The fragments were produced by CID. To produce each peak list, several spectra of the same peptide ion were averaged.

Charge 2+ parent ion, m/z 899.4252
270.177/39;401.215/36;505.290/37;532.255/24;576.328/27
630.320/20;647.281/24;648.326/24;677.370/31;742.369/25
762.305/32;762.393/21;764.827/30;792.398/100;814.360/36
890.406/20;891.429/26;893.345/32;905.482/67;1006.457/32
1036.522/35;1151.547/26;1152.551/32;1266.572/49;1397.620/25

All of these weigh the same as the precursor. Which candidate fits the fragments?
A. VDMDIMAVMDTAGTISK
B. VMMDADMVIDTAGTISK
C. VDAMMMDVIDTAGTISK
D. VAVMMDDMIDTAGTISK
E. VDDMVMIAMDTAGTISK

The answer is D. Series b and y, matched ions: 5 for A, 7 for B, 7 for C, 17 for D and 5 for E.

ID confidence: confident, 99%
Fragment annotation:
- 792.40: y8
- 905.48: y9
- 1266.57: y12
- 270.18: b3
- 505.29: y5
- 401.22: b4
- 814.36: y15²⁺
- 1036.52: y10
- 893.35: b8
- 762.31: b7
- 1152.55: y11 isotope
- 677.37: y7
- 764.83: y14²⁺
- 576.33: y6
- 1151.55: y11
- 1397.62: y13
- 532.26: b5
- 647.28: b6
- 890.41: precursor-H2O²⁺